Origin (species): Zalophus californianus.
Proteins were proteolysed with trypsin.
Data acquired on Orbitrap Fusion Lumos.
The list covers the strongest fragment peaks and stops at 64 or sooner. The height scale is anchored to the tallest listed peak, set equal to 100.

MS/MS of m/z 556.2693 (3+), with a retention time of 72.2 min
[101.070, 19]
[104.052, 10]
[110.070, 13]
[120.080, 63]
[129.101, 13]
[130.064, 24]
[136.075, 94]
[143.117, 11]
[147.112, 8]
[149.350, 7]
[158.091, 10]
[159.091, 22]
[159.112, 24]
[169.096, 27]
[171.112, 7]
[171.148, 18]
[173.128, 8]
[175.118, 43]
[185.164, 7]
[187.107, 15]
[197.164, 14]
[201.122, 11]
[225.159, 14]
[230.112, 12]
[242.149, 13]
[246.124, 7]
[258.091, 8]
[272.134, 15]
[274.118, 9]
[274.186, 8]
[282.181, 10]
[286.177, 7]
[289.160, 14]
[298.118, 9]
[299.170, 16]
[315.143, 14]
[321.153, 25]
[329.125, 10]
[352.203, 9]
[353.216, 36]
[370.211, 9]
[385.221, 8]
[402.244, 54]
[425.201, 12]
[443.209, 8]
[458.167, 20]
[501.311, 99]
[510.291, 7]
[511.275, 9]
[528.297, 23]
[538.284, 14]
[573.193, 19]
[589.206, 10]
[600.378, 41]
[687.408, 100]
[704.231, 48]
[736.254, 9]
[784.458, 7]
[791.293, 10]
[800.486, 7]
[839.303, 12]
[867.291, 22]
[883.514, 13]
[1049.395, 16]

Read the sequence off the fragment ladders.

The neutral mass calculated from the precursor m/z 556.2693 and charge 3+ is 1665.786 Da.

y series | from C-terminus | start H2O + H+ (19.018):
y1 175.118: +156.100 = R
y2 289.160: +114.042 = N
y3 402.244: +113.084 = L/I
y4 501.311: +99.067 = V
y5 600.378: +99.067 = V
y6 687.408: +87.030 = S
y7 800.486: +113.078 = L/I
Interval from the last y ion to the full peptide (MH+): 866.31 = unidentified residues

b series, reading in from the N-terminus, initial value a proton (1.007):
b(n) 589.206: +588.199 = unidentified residues
b(n) 704.231: +115.025 = D
b(n) 867.291: +163.060 = Y

Combined: (588.199 Da)DYLSVVLNR. These steps give only the mass of each gap. Mass does not tell L from I, so L stands for either.

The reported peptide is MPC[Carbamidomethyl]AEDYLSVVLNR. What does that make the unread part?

- MPC[Carbamidomethyl]AE: calculated 588.204, observed 588.199
Its calculated mass is 1665.785 Da, and the precursor gives 1665.786.

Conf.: 99%
Peaks accounted for: 175.118 (y1), 289.160 (y2), 402.244 (y3), 501.311 (y4), 600.378 (y5), 687.408 (y6), 800.486 (y7), 589.206 (b5), 704.231 (b6), 867.291 (b7), 158.091 (y1-NH3), 272.134 (y2-NH3), 385.221 (y3-NH3), 1049.395 (b9-H2O), 839.303 (a7), 159.112 (int SV-CO), 169.096 (int SV-H2O), 173.128 (int LS-CO), 187.107 (int SV), 201.122 (int LS), 258.091 (int PC[Carbamidomethyl]), 329.125 (int PC[Carbamidomethyl]A), 458.167 (int PC[Carbamidomethyl]AE), 573.193 (int PC[Carbamidomethyl]AED), 736.254 (int PC[Carbamidomethyl]AEDY), 104.052 (immonium M), 136.075 (immonium Y)